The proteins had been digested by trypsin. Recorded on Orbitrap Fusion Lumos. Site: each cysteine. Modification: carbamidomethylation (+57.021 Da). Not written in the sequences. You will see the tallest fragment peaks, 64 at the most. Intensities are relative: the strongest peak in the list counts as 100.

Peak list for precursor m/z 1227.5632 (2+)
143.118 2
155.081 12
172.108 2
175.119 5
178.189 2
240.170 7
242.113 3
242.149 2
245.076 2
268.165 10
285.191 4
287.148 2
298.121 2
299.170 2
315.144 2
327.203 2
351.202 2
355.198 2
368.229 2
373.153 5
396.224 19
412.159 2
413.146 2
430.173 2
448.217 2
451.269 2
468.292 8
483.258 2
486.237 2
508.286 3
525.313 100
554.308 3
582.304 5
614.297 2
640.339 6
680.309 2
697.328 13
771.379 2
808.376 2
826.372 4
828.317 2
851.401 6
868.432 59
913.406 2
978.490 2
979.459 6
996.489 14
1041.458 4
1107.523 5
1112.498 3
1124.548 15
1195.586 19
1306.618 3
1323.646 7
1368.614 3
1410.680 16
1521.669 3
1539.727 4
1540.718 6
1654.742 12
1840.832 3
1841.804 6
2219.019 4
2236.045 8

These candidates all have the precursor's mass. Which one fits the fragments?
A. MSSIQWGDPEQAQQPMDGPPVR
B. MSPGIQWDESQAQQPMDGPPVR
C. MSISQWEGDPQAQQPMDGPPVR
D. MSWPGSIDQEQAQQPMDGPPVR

Best fit: B
Matches among the b and y ions: 11 for A, 18 for B, 11 for C and 11 for D.

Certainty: high
Interpreted peaks:
| m/z | ion |
|---|---|
| 155.081 | int. PG |
| 175.119 | y1 |
| 242.113 | int. SPG |
| 242.149 | int. IQ |
| 245.076 | int. DE |
| 268.165 | int. PGI |
| 287.148 | int. QW-CO |
| 298.121 | b3-H2O |
| 299.170 | int. GIQ |
| 315.144 | int. QW |
| 351.202 | int. GPPV |
| 355.198 | int. SPGI |
| 373.153 | b4 |
| 396.224 | int. PGIQ |
| 430.173 | int. QWD |
| 451.269 | y4-NH3 |
| 468.292 | y4 |
| 486.237 | b5 |
| 508.286 | y5-NH3 |
| 525.313 | y5 |
| 582.304 | int. PGIQW |
| 614.297 | b6 |
| 640.339 | y6 |
| 697.328 | y13-NH3++ |
| 771.379 | y7 |
| 851.401 | y8-NH3 |
| 868.432 | y8 |
| 979.459 | y9-NH3 |
| 996.489 | y9 |
| 1107.523 | y10-NH3 |
| 1124.548 | y10 |
| 1195.586 | y11 |
| 1306.618 | y12-NH3 |
| 1323.646 | y12 |
| 1410.680 | y13 |
| 1539.727 | y14 |
| 1540.718 | y14 M+1 |
| 1654.742 | y15 |
| 1840.832 | y16 |
| 2219.019 | y20-NH3 |
| 2236.045 | y20 |